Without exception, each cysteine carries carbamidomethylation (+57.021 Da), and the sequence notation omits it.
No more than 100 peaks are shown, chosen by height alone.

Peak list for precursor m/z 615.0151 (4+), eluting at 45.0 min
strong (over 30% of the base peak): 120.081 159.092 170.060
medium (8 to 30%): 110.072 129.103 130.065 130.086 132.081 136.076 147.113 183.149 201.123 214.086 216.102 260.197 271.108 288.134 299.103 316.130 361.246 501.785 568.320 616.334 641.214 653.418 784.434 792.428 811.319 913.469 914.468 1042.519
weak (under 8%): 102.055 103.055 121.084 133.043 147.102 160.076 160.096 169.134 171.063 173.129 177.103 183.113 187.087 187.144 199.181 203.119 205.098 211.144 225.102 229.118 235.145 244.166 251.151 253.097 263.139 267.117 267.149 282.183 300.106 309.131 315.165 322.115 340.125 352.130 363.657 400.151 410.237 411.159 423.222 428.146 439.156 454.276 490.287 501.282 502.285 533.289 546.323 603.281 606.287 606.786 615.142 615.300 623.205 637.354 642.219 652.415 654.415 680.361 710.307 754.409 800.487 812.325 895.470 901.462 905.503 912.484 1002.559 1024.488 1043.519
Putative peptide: SDHADDIGFM[+15.9949]FGSCFWNGHIK
Probability: 99%
Chemical formula: C109H149N29O33S2
Calculated monoisotopic mass: 2456.0314 Da
Error: -0.0 ppm
Intensity explained: 38%
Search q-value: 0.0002
Residues whose order the peaks leave open: S1-H3, I7-G8, F9-F11, G12-C14, G18-H19
Peak identities: y1 +K (147.11) | y2 +I (260.20) | y4 +GH (454.28) | y5 +N (568.32) | y6 +W (754.41) | y7 +F (901.46) | y10^2+ +GSC (603.28) | y15^3+ (606.29) | b3 +SDH (340.13) | b4 +A (411.16) | b6 +DD (641.21) | b8 +IG (811.32) | y1-18 (129.10) | y1-17 (130.09) | b3-18 (322.12) | b6-18 (623.21) | NGH internal (309.13) | GFM[+15.9949] internal (352.13) | DHAD internal (439.16) | imm(H) (110.07) | imm(F) (120.08) | imm(C(cam)) (133.04) | imm(W) (159.09) | imm(F) isotope (121.08) | imm(W) isotope (160.10) | b6 isotope (642.22) | b8 isotope (812.33)

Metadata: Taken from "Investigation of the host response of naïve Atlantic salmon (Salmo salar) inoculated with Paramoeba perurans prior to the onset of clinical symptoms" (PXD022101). The sample comes from Salmo salar. Sample conditions: material: blood serum. enzyme=trypsin. The instrument was Q Exactive, and the fragmentation method was HCD.